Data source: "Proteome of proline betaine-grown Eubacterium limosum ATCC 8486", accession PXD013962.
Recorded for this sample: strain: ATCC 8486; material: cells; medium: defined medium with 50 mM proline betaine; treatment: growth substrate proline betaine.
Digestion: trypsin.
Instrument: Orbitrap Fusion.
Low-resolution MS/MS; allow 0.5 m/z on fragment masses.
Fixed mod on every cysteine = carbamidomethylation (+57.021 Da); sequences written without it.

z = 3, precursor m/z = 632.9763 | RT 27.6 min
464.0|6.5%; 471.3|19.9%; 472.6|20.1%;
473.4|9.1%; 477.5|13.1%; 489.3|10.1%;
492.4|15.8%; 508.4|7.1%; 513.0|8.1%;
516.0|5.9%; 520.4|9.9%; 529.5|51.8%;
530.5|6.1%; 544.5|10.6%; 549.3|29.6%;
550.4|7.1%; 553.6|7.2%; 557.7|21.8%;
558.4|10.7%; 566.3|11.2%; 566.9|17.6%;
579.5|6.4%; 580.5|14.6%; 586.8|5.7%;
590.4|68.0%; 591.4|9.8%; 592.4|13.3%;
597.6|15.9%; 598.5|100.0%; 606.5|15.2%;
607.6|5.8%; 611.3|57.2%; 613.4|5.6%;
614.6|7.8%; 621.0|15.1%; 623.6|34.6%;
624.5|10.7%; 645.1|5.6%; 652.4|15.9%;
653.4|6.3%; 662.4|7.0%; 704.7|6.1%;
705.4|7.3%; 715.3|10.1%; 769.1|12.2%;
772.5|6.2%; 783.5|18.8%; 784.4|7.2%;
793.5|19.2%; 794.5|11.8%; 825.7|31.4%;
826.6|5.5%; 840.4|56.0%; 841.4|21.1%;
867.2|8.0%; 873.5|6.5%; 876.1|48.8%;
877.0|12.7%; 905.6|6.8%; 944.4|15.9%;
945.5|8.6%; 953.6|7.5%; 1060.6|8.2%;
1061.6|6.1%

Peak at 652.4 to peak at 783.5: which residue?
Taking the difference yields 131.1, in agreement with methionine (M), residue mass 131.0.

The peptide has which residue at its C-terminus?
Lysine, K.

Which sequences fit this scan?
* EYSHGEAVAIGMYQITK, 99%

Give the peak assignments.
y_16³⁺ = 590.4; y_7 = 840.4; b_10²⁺ = 529.5; b_16²⁺ = 876.1; b_12²⁺ = 623.6; b_15²⁺ = 825.7; b_11²⁺ = 557.7; y_7+i = 841.4; y_4-H2O = 471.3; y_6 = 783.5; y_5 = 652.4; b_9 = 944.4; y_8²⁺ = 477.5; b_14²⁺ = 769.1; y_4 = 489.3; b_10-H2O²⁺ = 520.4; b_9+i = 945.5; y_9²⁺ = 513.0; y_8 = 953.6; y_6+i = 784.4; y_12²⁺ = 662.4; b_8 = 873.5; y_5+i = 653.4

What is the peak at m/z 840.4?
m/z 840.4 corresponds to y_7, i.e. the last 7 residues (GMYQITK), charge 1+.

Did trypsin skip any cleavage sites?
No, none.

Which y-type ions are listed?
y4, y5, y6, y7, y8, y9, y12 and y16.

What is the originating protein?
3-dehydroquinate synthase (aroB, A0AAC9QQY9), residues 261 to 277.